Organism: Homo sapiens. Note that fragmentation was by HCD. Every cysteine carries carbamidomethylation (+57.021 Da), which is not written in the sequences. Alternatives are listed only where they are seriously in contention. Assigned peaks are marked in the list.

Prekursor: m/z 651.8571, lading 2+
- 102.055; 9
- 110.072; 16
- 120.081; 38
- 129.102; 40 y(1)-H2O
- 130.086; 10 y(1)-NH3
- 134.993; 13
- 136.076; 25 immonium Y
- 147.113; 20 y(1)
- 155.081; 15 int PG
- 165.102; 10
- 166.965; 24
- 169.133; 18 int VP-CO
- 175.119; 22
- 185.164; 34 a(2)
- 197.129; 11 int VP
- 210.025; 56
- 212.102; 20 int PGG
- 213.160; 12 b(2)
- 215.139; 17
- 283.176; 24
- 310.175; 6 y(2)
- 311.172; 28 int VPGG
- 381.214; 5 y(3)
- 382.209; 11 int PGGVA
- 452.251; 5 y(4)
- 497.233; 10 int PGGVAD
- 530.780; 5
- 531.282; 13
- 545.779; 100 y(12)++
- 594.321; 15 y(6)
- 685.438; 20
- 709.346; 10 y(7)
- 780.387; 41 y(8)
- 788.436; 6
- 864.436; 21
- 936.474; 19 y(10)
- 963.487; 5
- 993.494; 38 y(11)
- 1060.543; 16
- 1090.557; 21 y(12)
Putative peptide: LVPGGVADAAAAYK (confidence 0.99)
Precursor mass error: +1.3 ppm
Matched intensity: 62%
Bonds covered: 10 of 13
Precursor neutral mass: 1301.700 Da
Order taken from the database: L1-V2, G5-V6